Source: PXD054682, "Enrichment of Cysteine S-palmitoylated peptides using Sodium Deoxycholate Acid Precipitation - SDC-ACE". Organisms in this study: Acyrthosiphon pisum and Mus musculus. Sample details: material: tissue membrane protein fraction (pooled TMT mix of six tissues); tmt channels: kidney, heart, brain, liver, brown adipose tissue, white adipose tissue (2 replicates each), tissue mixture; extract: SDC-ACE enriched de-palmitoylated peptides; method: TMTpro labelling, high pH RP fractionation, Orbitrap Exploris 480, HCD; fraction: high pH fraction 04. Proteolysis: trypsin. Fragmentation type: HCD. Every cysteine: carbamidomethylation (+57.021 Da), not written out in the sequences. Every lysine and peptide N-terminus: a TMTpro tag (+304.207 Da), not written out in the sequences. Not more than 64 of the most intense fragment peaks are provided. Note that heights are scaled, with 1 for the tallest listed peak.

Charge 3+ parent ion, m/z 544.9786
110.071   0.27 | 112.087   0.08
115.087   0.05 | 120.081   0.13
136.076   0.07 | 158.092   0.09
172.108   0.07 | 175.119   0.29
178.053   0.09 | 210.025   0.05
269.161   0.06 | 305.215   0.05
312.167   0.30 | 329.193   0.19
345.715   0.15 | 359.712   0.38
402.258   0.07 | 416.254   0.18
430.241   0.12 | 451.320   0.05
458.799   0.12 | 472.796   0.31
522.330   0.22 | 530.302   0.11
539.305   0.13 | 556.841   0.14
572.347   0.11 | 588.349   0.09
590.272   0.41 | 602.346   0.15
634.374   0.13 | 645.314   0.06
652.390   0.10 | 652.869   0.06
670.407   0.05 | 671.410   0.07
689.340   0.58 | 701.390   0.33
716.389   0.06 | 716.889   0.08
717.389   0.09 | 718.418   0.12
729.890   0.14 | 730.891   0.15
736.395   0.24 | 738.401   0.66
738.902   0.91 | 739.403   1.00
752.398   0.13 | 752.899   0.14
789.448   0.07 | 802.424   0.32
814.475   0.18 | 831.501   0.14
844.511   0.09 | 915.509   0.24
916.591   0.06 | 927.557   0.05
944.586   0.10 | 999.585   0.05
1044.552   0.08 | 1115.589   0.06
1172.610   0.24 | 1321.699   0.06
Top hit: RGAEIIVCTPGR
Confidence: 0.99
Molecular formula: C63[13C]7H122N20[15N]2O20S
Monoisotopic mass: 1631.9102 Da
Precursor error: +2.3 ppm
Bonds covered: 11 of 11
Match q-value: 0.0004
Assignments:
  112.087 R-NH3 immonium
  158.092 y(1)-NH3
  175.119 y(1)
  305.215 whole tag
  312.167 y(3)-NH3
  329.193 y(3)
  359.712 b(4)++
  416.254 b(5)++
  430.241 y(4)
  472.796 b(6)++
  522.330 b(7)++
  539.305 p-NH3+++
  572.347 b(3)-NH3
  590.272 y(5)
  602.346 b(8)++
  652.869 b(9)++
  689.340 y(6)
  701.390 b(10)++
  718.418 b(4)
  802.424 y(7)
  814.475 b(5)-NH3
  831.501 b(5)
  915.509 y(8)
  916.591 a(6)
  927.557 b(6)-NH3
  944.586 b(6)
  1044.552 y(9)
  1115.589 y(10)
  1172.610 y(11)
Further peaks fit a co-eluting peptide: ISEPLHIHQVR, charge 3, m/z 544.99; its peaks: b(3) 634.374, y(5) 652.390, y(6) 789.448, b(5) 844.511, y(8) 999.585